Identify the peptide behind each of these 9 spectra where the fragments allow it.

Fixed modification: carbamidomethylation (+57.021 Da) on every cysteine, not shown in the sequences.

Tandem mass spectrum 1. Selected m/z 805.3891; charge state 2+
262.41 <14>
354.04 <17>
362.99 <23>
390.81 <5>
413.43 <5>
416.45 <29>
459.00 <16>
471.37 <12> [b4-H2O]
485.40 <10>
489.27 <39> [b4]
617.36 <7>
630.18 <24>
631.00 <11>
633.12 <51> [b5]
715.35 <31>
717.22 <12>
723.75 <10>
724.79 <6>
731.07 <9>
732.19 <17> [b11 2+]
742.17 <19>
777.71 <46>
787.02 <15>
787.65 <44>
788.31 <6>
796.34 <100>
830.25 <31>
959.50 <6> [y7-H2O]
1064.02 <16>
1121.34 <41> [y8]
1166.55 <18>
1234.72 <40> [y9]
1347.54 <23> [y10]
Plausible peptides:
  YVP(ox)LK(ox)T(ph)QCTFIK (65%)
  YVP(ox)LK(ox)TQCT(ph)FIK (30%)
The site of the modification is ambiguous.

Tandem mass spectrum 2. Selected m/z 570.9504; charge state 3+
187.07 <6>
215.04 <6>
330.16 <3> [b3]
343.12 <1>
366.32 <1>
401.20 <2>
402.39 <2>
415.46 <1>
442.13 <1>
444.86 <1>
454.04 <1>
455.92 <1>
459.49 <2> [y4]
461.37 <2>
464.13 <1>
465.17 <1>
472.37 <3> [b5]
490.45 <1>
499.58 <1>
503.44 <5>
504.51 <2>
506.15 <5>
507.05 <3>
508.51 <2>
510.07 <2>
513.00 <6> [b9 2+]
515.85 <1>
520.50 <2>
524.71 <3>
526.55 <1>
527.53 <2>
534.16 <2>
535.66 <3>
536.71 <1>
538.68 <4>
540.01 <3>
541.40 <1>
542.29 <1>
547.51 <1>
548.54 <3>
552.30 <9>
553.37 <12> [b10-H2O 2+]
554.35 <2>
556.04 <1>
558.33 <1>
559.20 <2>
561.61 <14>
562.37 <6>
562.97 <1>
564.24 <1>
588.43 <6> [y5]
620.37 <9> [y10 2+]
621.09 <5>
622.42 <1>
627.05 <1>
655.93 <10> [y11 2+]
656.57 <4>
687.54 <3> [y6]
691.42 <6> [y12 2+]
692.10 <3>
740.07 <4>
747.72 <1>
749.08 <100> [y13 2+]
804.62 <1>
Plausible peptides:
  DVDAAYM(ox)NKVELQAK (90%)

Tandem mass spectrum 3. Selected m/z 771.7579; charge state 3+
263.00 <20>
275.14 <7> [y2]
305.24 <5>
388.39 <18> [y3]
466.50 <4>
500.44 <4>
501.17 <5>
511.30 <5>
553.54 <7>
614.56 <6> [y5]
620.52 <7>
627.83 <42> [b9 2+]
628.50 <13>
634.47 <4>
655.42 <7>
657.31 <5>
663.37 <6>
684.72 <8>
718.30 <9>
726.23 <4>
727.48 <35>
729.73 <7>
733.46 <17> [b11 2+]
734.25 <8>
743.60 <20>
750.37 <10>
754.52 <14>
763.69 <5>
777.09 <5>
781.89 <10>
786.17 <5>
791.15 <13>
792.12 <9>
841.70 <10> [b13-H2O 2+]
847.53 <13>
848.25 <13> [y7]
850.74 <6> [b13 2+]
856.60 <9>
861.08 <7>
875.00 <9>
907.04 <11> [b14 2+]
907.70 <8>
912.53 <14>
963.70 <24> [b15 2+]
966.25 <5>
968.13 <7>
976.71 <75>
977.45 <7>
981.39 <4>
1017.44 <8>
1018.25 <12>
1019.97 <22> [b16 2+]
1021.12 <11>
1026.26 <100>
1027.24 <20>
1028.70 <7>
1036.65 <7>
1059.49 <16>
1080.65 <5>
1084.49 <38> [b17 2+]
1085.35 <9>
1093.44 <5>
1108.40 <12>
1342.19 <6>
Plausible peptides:
  Y(ph)LTILQK(ox)WILPFSP(ox)IIQK (25%)
  YLT(ph)ILQK(ox)WILPFSP(ox)IIQK (15%)
The site of the modification is ambiguous.

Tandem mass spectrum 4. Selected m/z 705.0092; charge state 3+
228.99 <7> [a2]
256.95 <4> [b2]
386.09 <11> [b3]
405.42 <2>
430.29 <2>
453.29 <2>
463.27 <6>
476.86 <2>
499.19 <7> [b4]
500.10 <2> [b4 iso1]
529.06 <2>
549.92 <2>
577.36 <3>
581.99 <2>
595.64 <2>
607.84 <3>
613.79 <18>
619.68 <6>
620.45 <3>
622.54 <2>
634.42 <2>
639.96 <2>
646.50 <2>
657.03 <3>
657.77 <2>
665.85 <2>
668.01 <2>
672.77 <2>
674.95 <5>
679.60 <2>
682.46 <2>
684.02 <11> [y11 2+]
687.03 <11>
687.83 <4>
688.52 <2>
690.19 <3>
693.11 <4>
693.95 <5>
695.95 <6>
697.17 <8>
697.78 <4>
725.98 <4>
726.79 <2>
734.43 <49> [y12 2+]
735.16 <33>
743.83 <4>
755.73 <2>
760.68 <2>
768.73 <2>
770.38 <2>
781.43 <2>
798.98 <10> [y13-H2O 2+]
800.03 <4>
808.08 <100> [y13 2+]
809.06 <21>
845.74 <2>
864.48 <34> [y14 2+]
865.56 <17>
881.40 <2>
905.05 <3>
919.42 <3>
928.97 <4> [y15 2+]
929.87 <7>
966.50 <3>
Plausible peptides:
  (-nh3)-CLELFTELAEDKENYKK (99%)

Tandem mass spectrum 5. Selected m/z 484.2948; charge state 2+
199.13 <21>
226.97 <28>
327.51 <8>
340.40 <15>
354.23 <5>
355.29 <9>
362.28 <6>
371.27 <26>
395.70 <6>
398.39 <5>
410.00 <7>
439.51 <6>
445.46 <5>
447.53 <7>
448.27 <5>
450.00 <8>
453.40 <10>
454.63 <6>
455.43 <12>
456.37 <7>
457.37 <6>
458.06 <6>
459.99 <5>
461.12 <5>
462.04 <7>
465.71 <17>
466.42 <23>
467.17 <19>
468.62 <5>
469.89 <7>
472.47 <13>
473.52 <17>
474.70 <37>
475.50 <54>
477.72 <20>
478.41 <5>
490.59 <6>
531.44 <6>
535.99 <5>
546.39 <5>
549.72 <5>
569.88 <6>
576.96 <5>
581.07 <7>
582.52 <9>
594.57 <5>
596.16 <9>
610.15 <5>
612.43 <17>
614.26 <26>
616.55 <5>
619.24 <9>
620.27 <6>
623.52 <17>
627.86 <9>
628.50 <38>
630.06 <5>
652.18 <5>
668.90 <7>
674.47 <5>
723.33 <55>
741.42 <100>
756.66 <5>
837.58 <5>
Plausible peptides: not identified

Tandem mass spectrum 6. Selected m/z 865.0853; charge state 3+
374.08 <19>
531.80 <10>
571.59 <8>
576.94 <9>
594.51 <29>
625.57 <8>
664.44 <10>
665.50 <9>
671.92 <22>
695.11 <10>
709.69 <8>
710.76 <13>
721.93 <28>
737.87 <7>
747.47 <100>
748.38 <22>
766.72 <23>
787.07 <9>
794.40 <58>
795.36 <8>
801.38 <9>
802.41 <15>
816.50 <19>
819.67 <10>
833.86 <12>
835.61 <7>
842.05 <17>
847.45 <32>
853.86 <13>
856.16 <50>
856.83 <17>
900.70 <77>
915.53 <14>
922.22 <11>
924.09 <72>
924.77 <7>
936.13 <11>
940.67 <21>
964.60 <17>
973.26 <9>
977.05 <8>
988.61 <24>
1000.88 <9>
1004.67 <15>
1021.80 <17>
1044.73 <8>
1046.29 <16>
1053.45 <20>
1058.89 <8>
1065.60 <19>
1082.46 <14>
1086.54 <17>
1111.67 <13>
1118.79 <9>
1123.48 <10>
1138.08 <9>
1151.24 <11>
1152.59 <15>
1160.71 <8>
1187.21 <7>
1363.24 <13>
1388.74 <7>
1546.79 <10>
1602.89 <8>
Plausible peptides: unidentified

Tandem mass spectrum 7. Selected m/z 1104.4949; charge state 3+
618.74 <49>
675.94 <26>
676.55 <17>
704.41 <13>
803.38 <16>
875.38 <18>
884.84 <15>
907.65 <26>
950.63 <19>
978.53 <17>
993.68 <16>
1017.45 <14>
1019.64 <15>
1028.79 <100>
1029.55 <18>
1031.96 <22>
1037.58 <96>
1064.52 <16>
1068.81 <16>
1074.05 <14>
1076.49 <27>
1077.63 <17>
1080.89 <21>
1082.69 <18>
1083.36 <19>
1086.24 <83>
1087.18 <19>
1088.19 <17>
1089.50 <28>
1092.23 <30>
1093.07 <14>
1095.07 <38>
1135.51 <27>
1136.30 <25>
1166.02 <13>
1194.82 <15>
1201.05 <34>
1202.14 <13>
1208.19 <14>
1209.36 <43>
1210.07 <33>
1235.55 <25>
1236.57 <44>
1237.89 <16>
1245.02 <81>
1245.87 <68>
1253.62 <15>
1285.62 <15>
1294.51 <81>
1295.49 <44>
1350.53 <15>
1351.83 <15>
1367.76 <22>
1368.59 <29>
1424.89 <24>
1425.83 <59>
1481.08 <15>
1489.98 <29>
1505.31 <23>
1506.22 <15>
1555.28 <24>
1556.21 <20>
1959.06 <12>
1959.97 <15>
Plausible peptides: no peptide assigned

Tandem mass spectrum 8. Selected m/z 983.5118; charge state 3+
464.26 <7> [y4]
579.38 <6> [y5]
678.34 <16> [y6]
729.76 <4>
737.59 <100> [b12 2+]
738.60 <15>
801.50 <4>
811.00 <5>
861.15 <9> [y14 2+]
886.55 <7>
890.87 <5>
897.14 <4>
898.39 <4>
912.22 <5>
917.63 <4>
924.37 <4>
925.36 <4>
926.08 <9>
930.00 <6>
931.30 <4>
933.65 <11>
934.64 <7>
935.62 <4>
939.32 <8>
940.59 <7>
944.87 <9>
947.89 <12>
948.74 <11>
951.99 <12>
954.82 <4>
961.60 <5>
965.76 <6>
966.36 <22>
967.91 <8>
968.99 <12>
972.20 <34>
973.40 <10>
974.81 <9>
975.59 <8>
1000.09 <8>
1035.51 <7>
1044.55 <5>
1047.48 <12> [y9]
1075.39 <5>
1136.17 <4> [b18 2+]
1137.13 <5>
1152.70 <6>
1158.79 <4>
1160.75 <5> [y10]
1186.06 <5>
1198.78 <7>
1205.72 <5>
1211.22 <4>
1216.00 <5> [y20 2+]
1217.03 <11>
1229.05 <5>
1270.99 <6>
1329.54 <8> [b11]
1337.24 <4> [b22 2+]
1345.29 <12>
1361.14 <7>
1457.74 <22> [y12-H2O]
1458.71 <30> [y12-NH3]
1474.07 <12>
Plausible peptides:
  FLEQQNQVLQTK(ox)WELLQQVDTSTR (99%)

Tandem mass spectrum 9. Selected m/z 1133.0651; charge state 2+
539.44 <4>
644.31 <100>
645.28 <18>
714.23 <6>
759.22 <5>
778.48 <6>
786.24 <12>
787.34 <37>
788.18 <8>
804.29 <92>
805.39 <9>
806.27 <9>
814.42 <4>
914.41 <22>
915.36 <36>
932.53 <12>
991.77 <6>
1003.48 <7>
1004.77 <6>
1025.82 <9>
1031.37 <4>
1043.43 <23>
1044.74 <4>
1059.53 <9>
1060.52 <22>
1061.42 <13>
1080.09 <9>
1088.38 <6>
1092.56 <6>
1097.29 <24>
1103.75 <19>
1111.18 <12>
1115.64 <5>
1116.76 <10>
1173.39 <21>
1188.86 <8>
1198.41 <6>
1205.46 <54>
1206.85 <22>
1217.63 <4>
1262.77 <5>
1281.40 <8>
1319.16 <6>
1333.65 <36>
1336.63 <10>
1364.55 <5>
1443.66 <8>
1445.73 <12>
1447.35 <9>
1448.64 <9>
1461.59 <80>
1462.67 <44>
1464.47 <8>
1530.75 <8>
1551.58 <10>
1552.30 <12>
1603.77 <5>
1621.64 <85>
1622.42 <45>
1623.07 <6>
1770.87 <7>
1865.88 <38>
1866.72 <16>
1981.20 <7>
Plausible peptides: unidentified

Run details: The sample comes from Homo sapiens. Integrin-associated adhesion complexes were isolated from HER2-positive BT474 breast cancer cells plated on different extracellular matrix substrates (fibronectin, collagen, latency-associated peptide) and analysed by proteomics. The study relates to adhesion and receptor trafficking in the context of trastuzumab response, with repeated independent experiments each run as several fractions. Analysis was carried out on LTQ FT. Fragment m/z values are accurate only to about 0.5.